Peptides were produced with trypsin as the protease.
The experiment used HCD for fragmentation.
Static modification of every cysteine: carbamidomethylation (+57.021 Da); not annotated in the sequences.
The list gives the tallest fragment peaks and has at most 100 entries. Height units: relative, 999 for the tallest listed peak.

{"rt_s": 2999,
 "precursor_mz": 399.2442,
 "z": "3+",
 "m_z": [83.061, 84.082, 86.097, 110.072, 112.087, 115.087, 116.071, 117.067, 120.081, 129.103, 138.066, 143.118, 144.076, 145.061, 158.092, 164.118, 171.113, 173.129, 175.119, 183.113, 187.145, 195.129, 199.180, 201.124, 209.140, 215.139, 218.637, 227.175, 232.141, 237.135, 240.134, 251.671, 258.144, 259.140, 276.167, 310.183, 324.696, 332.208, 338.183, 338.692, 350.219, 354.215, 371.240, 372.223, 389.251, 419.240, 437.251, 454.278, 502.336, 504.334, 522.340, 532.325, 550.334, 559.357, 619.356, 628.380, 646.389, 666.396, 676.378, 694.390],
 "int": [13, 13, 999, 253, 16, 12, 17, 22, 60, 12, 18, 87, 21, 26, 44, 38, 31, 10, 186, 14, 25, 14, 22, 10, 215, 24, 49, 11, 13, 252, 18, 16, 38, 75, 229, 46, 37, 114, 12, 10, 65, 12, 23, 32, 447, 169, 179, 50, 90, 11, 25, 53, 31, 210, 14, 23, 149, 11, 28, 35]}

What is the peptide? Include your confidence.
HVLSLSGLLTR
Probability correct: 99%
Next best: none in contention

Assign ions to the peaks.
{"imm(L/I)": 86.097, "imm(H)": 110.072, "imm(R-NH3)": 112.087, "SG-CO internal": 117.067, "GL-CO internal": 143.118, "SG internal": 145.061, "y1-NH3": 158.092, "GL internal": 171.113, "LS-CO internal": 173.129, "y1": 175.119, "LS-H2O internal": 183.113, "LT-CO internal": 187.145, "y3++": 195.129, "LL-CO internal": 199.180, "LS internal": 201.124, "a2": 209.140, "LT internal": 215.139, "LL internal": 227.175, "b2": 237.135, "LSG-H2O internal": 240.134, "y4++": 251.671, "LSG internal": 258.144, "y2-NH3": 259.140, "y2": 276.167, "b6-H2O++": 310.183, "b3-H2O": 332.208, "b7-H2O++": 338.692, "b3": 350.219, "y3-H2O": 371.240, "y3-NH3": 372.223, "y3": 389.251, "b4-H2O": 419.240, "b4": 437.251, "y4": 502.336, "a5": 522.340, "b5-H2O": 532.325, "b5": 550.334, "y5": 559.357, "b6-H2O": 619.356, "y6-H2O": 628.380, "y6": 646.389, "a7": 666.396, "b7-H2O": 676.378, "b7": 694.390}

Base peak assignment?
The ion observed at m/z 86.097 is imm(L/I). It represents the immonium ion of leucine or isoleucine.